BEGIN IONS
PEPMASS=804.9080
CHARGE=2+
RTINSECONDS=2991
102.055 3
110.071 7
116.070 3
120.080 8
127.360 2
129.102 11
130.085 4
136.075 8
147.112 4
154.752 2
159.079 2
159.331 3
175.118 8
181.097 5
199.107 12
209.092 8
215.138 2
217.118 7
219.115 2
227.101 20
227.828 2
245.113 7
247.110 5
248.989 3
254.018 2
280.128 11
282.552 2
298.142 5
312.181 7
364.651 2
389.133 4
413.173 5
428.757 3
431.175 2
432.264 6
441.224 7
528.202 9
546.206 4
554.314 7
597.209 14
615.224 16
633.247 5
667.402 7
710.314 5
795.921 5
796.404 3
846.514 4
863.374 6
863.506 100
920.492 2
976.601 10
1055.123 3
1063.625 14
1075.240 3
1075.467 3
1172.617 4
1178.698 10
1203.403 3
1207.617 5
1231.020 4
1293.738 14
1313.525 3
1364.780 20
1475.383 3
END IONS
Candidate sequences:
1. (+42.01)-TTADDSLPVLLEHR [0.99]
Molecular formula: C69H113N19O25; Explained intensity: 56%; Bond coverage: 10 of 13; Stretches of unproven order: T1-T2, A3-D4, P8-V9
Peak assignments:
mz,ion
102.055,imm. E
110.071,imm. H
116.070,a1
175.118,y1
217.118,a2
227.101,b2-18
245.113,b2
298.142,b3-18
312.181,y2
389.133,internal ADDS
413.173,b4-18
431.175,b4
432.264,y7^2
441.224,y3
528.202,b5-18
546.206,b5
554.314,y4
615.224,b6-18
633.247,b6
667.402,y5
795.921,p-18^2
796.404,p-17^2
863.506,y7
976.601,y8
1063.625,y9

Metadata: Species of origin: Homo sapiens. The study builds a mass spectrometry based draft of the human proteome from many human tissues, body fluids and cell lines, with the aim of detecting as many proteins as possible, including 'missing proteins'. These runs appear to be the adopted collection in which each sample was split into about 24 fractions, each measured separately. Digestion protease: trypsin. The fragments were produced by HCD.